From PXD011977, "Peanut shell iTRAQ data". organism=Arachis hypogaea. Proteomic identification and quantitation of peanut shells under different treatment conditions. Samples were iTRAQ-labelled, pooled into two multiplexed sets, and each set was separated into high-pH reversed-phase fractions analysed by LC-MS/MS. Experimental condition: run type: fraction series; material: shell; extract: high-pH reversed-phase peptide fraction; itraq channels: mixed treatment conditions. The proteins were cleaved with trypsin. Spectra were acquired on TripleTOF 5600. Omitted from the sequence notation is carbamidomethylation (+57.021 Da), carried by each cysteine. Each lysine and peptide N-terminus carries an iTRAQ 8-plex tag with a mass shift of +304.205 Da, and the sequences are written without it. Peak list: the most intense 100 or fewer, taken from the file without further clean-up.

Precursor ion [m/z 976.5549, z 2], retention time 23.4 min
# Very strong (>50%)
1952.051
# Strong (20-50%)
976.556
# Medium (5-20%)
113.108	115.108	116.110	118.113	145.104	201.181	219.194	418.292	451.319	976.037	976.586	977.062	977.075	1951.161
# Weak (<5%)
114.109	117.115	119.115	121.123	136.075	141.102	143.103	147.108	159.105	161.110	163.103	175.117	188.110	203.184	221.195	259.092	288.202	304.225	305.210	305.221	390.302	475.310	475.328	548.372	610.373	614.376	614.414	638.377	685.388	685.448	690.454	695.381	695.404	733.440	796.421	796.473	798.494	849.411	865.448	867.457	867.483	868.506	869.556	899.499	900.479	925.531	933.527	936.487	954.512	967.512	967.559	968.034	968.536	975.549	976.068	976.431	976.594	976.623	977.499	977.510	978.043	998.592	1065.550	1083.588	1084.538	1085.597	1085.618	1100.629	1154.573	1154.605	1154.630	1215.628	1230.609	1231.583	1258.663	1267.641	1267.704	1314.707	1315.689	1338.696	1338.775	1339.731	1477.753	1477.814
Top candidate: IGYGTASEALAYK
ID confidence: confident, 99%
Alternatives: n/a
Modified residues: only the fixed ones | Mass error: +3.9 ppm | Bond coverage: 11 of 12 | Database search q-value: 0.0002 | Stretches of unproven order: T5-A6
Annotation:
113.11	tag reporter
114.11	tag reporter
115.11	tag reporter
116.11	tag reporter
117.12	tag reporter
118.11	tag reporter
119.12	tag reporter
121.12	tag reporter
136.08	immonium Y
305.21	intact tag
390.30	a1
418.29	b1
451.32	y1
475.31	b2
610.37	a3
614.38	y2
638.38	b3
695.40	b4
798.49	y4
867.48	b6
869.56	y5
936.49	b7-H2O
954.51	b7
967.56	precursor-H2O 2+
968.03	precursor-NH3 2+
968.54	precursor-NH3 2+ 13C
998.59	y6
1065.55	b8-H2O
1085.62	y7
1154.61	b9
1267.70	b10
1314.71	y10
1338.70	b11
1477.75	y11